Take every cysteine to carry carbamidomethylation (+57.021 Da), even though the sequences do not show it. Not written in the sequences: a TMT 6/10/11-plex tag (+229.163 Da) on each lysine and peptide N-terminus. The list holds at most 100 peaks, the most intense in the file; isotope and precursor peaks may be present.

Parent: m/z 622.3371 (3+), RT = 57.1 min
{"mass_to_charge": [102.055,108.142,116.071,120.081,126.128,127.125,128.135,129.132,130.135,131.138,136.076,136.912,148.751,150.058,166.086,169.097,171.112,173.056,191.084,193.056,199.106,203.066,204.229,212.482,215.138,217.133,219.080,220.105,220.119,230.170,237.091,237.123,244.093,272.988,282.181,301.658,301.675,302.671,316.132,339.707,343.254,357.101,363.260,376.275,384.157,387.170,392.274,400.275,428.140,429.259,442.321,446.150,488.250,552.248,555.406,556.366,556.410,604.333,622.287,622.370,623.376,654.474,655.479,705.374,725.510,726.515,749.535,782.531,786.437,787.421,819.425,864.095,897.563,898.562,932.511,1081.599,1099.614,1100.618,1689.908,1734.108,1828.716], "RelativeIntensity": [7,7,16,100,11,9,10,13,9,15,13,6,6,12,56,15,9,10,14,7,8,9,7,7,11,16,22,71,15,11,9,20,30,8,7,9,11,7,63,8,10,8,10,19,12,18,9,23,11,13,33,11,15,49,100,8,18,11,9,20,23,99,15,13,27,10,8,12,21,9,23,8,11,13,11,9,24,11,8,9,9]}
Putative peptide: LVLVAGDSDLTPAM[+15.9949]AF (99%)
Modifications: oxidation on M14 | Chemical formula: C81[13C]4H138N17[15N]O26S | Theoretical neutral mass: 1863.9855 Da | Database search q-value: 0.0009 | Taxon: Oceanidesulfovibrio marinus | Cleavage: one end was not made by the enzyme | Residues whose order the peaks leave open: S8-D9, L10-T11, P12-A13
Assignments: 120.08 = immonium F; 126.13 = reporter; 127.13 = reporter; 128.14 = reporter; 129.13 = reporter; 130.14 = reporter; 131.14 = reporter; 166.09 = y1; 169.10 = internal-PA; 171.11 = internal-VA; 173.06 = internal-GD; 191.08 = internal-AM[+15.9949]-28; 199.11 = internal-TP; 203.07 = internal-DS; 215.14 = internal-LT; 219.08 = internal-AM[+15.9949]; 230.17 = cleaved tag; 237.12 = y2; 244.09 = internal-AGD; 316.13 = internal-PAM[+15.9949]; 343.25 = b1; 384.16 = y3; 387.17 = internal-PAM[+15.9949]A; 442.32 = b2; 488.25 = y5-64; 552.25 = y5; 555.41 = b3; 556.41 = b3 iso1; 654.47 = b4; 655.48 = b4 iso1; 725.51 = b5; 726.52 = b5 iso1; 782.53 = b6; 897.56 = b7; 1081.60 = b9-18; 1099.61 = b9; 1100.62 = b9 iso1

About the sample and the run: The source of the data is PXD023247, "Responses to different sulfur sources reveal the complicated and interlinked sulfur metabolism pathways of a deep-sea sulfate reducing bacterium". Derived from Oceanidesulfovibrio marinus. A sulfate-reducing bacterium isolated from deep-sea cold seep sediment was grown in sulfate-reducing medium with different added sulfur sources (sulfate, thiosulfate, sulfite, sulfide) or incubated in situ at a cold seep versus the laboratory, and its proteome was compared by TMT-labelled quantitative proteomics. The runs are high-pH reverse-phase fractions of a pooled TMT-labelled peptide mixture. Recorded for this sample: run type: fraction series; strain: CS1; material: cells. Peptides were generated by digestion with trypsin. The peptide ions were fragmented by HCD; the mass spectrometer was Q Exactive Plus.